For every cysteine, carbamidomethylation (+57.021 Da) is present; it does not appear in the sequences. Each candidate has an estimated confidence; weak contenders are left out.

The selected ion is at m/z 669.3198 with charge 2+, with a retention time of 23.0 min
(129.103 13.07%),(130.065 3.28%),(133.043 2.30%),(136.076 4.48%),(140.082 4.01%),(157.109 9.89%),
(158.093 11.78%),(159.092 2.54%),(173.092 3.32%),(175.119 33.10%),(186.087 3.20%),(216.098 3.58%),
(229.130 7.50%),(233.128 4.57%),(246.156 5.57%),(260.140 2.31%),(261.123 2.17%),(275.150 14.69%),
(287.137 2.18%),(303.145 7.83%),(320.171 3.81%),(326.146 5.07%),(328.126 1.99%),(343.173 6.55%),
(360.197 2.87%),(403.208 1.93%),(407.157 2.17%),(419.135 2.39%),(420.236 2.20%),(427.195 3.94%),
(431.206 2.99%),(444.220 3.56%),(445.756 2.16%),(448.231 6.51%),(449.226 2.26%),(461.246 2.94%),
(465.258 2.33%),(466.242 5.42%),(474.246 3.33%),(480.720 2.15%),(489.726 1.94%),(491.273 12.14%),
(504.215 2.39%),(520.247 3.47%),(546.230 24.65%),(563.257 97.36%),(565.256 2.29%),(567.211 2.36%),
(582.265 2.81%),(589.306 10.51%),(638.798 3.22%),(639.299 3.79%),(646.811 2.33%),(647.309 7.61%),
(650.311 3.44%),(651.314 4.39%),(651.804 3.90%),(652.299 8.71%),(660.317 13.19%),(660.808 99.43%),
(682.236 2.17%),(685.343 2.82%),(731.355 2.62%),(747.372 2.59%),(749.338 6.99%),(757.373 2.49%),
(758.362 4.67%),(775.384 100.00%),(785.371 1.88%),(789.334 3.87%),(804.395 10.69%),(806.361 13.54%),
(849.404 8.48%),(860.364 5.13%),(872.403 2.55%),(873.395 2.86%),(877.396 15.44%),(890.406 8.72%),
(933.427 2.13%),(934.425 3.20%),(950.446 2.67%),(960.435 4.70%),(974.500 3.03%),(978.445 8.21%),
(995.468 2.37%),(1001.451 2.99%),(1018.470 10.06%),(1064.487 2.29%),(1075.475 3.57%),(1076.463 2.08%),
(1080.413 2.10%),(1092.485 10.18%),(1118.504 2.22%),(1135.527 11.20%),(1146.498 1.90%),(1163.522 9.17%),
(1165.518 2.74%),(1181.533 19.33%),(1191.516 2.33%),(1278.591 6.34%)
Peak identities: 175.12 -> y1 +R; 246.16 -> y2 +A; 360.20 -> y3 +N; 461.25 -> y4 +T; 589.31 -> y6 +GA; 775.38 -> y7 +W; 890.41 -> y8 +D; 1018.47 -> y9 +Q; 1181.53 -> y10 +Y; 320.17 -> b2 +RY; 448.23 -> b3 +Q; 563.26 -> b4 +D; 749.34 -> b5 +W; 806.36 -> b6 +G; 877.40 -> b7 +A; 978.45 -> b8 +T; 489.73 -> b8++; 1092.49 -> b9 +N; 1163.52 -> b10 +A; 582.27 -> b10++; 157.11 -> y1-H2O; 158.09 -> y1-NH3; 229.13 -> y2-NH3; 343.17 -> y3-NH3; 444.22 -> y4-NH3; 757.37 -> y7-H2O; 758.36 -> y7-NH3; 872.40 -> y8-H2O; 1001.45 -> y9-NH3; 303.15 -> b2-NH3; 431.21 -> b3-NH3; 546.23 -> b4-NH3; 789.33 -> b6-NH3; 860.36 -> b7-NH3; 960.44 -> b8-H2O; 480.72 -> b8-H2O++; 1146.50 -> b10-NH3; 420.24 -> a3; 849.40 -> a7; 950.45 -> a8; 1064.49 -> a9; 1135.53 -> a10; 660.32 -> parent-H2O++; 660.81 -> parent-NH3++; 173.09 -> int AT; 186.09 -> int NA; 216.10 -> int TN; 287.14 -> int ATN; 407.16 -> int YQD; 136.08 -> imm Y; 159.09 -> imm W
Ranking:
1. RYQDWGATNAR (prob. 0.99)
Modifications: none; Calculated monoisotopic mass: 1336.6272 Da; Precursor error: -1.6 ppm; Explained intensity: 77%; Backbone bonds with an ion: 10 of 10; Protein match: Gamma-crystallin D (CRYGD, P07320); Precursor neutral mass: 1336.625 Da; Order not shown by the fragments: none

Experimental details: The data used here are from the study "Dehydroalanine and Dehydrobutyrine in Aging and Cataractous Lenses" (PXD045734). The sample was taken from Homo sapiens. Sample details: material: lens fiber cells; extract: urea-insoluble fraction. Digestion protease: trypsin. Instrument: Q Exactive; fragmentation: HCD.